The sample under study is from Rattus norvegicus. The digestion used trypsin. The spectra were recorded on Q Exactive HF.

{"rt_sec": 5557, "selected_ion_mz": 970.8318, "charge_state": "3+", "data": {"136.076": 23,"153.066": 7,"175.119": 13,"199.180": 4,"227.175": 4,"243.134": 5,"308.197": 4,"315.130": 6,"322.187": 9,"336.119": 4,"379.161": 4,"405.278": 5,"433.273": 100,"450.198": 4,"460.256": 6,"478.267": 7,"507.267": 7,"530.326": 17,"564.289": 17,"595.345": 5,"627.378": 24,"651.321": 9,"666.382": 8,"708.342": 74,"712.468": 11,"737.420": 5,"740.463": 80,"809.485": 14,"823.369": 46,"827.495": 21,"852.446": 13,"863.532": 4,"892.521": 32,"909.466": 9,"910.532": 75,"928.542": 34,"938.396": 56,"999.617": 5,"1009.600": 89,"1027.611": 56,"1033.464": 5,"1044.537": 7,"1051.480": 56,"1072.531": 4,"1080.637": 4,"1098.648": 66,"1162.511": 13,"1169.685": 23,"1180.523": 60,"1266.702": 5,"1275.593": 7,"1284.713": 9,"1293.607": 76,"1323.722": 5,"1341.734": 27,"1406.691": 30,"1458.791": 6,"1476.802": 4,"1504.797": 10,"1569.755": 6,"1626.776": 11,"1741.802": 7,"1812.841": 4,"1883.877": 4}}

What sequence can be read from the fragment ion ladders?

The 3+ precursor at m/z 970.8318 corresponds to a neutral mass of 2909.474 Da.

Here is the y series, read from the C-terminus and starting from water plus a proton (19.018):
y1 175.119: +156.101 = R
y2 322.187: +147.068 = F
y4 507.267: +185.080 = possibly A + N, or G + Q
y5 564.289: +57.022 = G
y6 651.321: +87.032 = S
y7 708.342: +57.021 = G
y8 823.369: +115.027 = D
y9 938.396: +115.027 = D
y10 1051.480: +113.084 = L/I
y11 1180.523: +129.043 = E
y12 1293.607: +113.084 = L/I
y13 1406.691: +113.084 = L/I
y14 1569.755: +163.064 = Y
y15 1626.776: +57.021 = G
y16 1741.802: +115.026 = D
y17 1812.841: +71.039 = A
y18 1883.877: +71.036 = A
Last y -> MH+ (whole peptide): 1026.60 = a gap, not read here

From the N-terminus, the b series, with one proton (1.007) as its origin:
b1 433.273: +432.266 = Q with the terminal +304.21
b2 530.326: +97.053 = P
b3 627.378: +97.052 = P
b4 740.463: +113.085 = L/I
b5 827.495: +87.032 = S
b6 928.542: +101.047 = T
b7 1027.611: +99.069 = V
b8 1098.648: +71.037 = A
b9 1169.685: +71.037 = A
b10 1284.713: +115.028 = D
b11 1341.734: +57.021 = G
b12 1504.797: +163.063 = Y

These singly charged ions give only part of the sequence: [TMTpro]-QPPLSTVAADGYLLELDDGSG[185.080]FR. Leu and Ile weigh the same, so both are written L.

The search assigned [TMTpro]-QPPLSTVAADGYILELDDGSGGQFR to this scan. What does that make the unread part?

185.080: GQ, 185.080 by calculation
Its calculated mass is 2909.473 Da, and the precursor gives 2909.474.

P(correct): 99%
Labelled peaks: 175.119: y1 | 322.187: y2 | 507.267: y4 | 564.289: y5 | 651.321: y6 | 708.342: y7 | 823.369: y8 | 938.396: y9 | 1051.480: y10 | 1180.523: y11 | 1293.607: y12 | 1406.691: y13 | 1569.755: y14 | 1626.776: y15 | 1741.802: y16 | 1812.841: y17 | 1883.877: y18 | 433.273: b1 | 530.326: b2 | 627.378: b3 | 740.463: b4 | 827.495: b5 | 928.542: b6 | 1027.611: b7 | 1098.648: b8 | 1169.685: b9 | 1284.713: b10 | 1341.734: b11 | 1504.797: b12 | 1033.464: y10-H2O | 1162.511: y11-H2O | 1275.593: y12-H2O | 809.485: b5-H2O | 910.532: b6-H2O | 1009.600: b7-H2O | 1080.637: b8-H2O | 1266.702: b10-H2O | 1323.722: b11-H2O | 405.278: a1 | 712.468: a4 | 999.617: a7 | 1476.802: a12 | 199.180: int. IL-CO | 227.175: int. IL | 243.134: int. LE | 308.197: int. PPL | 315.130: int. AADG | 336.119: int. DGY | 595.345: int. PPLSTV | 136.076: imm(Y)